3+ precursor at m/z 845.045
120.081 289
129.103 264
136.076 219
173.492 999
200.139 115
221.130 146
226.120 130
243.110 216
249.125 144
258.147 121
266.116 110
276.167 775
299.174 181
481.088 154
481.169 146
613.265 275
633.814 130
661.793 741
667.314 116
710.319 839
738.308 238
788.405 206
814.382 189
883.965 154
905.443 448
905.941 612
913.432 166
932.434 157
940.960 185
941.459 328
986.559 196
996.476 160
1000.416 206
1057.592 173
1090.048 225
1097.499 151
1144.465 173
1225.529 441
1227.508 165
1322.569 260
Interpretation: FTEGNITYTSPPPQFDSC(+58.01)VDTR
ID confidence: 90%
Calculated monoisotopic mass: 2532.1115 Da | Share of listed intensity explained: 44% | Bonds covered: 7 of 21 | Measured neutral mass: 2532.113 Da
Identified fragments:
276.167 → y2 +TR
738.308 → y6
1000.416 → y8 +FD
1225.529 → y10 +PQ
613.265 → y10 2+
1322.569 → y11 +P
661.793 → y11 2+
710.319 → y12 2+ +P
249.125 → b2 +FT
1097.499 → b10-NH3
221.130 → a2
226.120 → internal-PQ
120.081 → F immonium
136.076 → Y immonium

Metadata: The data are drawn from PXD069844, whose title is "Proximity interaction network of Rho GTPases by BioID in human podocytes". Species of origin: Homo sapiens. Protease for the digest: trypsin. Instrument: Orbitrap Fusion.